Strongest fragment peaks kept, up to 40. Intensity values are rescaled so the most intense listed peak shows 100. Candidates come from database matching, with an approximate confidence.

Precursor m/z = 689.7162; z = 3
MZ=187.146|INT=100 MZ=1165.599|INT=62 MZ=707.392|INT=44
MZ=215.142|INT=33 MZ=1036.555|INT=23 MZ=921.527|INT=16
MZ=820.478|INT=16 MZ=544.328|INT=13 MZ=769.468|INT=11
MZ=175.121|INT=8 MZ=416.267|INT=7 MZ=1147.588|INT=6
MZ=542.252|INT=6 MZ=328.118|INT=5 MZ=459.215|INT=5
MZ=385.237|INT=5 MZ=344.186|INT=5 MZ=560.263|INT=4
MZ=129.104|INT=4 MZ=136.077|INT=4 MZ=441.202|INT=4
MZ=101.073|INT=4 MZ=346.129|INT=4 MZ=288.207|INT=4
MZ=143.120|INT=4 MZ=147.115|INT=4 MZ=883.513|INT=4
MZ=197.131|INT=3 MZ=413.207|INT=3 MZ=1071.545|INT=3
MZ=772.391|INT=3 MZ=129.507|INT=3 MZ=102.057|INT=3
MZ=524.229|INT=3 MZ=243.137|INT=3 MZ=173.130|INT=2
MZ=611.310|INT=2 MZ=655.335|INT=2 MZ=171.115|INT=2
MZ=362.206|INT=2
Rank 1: EKASGADILEGLNPAQQVVK
Confidence: 0.90
Chemical formula: C89H151N25O31 | Theoretical neutral mass: 2066.1008 Da | Precursor mass error: +12.6 ppm | Explained intensity: 10% | Neutral mass: 2066.127 Da
Fragment assignments:
| m/z | ion |
|---|---|
| 101.073 | Q immonium |
| 102.057 | a1 |
| 129.104 | y1-H2O |
| 147.115 | y1 |
| 173.130 | y3++ |
| 385.237 | y7++ |
| 769.468 | y7 |
| 772.391 | b8 |
| 883.513 | y8 |
| 1071.545 | b11 |
Likely interfering peptide: TIEDTIYQQLR (2+), giving y1 175.121, b2 215.142, y2 288.207, b3 344.186, y3 416.267, b4 459.215, y4 544.328, b5 560.263, y5 707.392, y6 820.478, y7 921.527, y8 1036.555, y9 1165.599

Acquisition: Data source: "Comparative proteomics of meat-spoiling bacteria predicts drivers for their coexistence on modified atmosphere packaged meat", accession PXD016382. Conditions of this sample: material: bacterial cells; medium: meat simulation medium; time: exponential growth phase. Proteolytic enzyme: trypsin. Which instrument and fragmentation? Q Exactive HF-X and HCD.